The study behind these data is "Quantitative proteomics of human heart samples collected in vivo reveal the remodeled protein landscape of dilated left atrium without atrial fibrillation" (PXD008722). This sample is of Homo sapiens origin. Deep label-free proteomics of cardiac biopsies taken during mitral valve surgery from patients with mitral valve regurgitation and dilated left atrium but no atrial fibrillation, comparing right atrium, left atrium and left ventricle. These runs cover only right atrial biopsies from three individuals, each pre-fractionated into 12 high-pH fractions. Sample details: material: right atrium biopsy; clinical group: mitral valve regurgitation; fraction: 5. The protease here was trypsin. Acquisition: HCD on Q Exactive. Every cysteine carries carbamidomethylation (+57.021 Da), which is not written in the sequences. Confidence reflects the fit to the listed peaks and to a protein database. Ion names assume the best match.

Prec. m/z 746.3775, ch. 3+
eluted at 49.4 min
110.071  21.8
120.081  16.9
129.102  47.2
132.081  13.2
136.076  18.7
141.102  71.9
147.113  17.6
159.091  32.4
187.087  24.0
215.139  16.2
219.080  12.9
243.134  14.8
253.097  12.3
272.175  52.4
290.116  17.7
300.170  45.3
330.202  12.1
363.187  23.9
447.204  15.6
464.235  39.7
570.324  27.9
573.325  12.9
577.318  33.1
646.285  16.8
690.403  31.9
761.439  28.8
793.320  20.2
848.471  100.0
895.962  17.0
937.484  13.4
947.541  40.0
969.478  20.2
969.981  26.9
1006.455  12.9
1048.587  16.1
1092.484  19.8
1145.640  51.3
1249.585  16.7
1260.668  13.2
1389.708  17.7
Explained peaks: 147.113 -> y(1)+ +K; 363.187 -> y(3)+ +SE; 464.235 -> y(4)+ +T; 577.318 -> y(5)+ +L; 690.403 -> y(6)+ +L; 761.439 -> y(7)+ +A; 848.471 -> y(8)+ +S; 947.541 -> y(9)+ +V; 1048.587 -> y(10)+ +T; 1145.640 -> y(11)+ +P; 573.325 -> y(11)++; 1260.668 -> y(12)+ +D; 1389.708 -> y(13)+ +E; 895.962 -> y(17)++; 969.478 -> y(18)++ +M[Oxidation]; 300.170 -> b(2)+ +LW; 447.204 -> b(3)+ +M[Oxidation]; 1092.484 -> b(9)+; 129.102 -> y(1)-H2O+; 937.484 -> y(18)-CH4SO++; 272.175 -> a(2)+; 215.139 -> int(LT); 219.080 -> int(M[Oxidation]A); 290.116 -> int(M[Oxidation]AA); 159.091 -> immonium W; 969.981 -> y(18)++ isotope
Match: LWM[Oxidation]AAMKEDPTVSALLTSEK, probability 99%
Modifications: oxidation on M3
Elemental formula: C98H161N23O32S2
Calculated monoisotopic mass: 2236.1119 Da
Cleavages seen: 14 of 19
Observed mass: 2236.111 Da
Residues whose order the peaks leave open: L1-W2, A4-K7, S18-E19